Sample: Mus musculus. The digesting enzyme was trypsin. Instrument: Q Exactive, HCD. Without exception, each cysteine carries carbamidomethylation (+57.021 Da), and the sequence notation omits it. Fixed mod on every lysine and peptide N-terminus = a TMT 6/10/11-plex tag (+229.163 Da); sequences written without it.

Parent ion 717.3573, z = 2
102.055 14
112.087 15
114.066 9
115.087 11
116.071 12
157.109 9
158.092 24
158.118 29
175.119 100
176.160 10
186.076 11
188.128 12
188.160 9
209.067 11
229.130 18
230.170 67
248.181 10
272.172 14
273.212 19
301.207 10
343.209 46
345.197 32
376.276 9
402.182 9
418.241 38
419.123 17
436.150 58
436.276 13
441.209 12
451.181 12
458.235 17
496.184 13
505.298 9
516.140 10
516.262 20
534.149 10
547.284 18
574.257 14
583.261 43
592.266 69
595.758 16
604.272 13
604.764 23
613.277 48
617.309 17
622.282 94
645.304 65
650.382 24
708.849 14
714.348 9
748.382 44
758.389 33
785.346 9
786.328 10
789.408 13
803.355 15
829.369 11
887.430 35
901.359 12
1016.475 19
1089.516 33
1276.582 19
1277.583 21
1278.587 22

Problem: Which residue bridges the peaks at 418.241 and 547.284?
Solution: The residue matching the gap of 129.043 is glutamate (E), residue mass 129.043.

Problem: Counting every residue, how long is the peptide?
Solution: It has 11 residues.

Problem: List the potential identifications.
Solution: DGNELEETAAR [0.99]

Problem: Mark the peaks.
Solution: 175.119 -> y1+, 230.170 -> intact tag, 645.304 -> b4+, 418.241 -> y4+, 887.430 -> b6+, 758.389 -> b5+, 1089.516 -> y10+, 345.197 -> b1+, 158.092 -> y1-NH3+, 516.262 -> b3+, 1016.475 -> b7+, 547.284 -> y5+, 229.130 -> y2-NH3+, 617.309 -> a4+, 112.087 -> imm. R-NH3, 708.849 -> parent-NH3++, 102.055 -> imm. E, 789.408 -> y7+, 157.109 -> y1-H2O+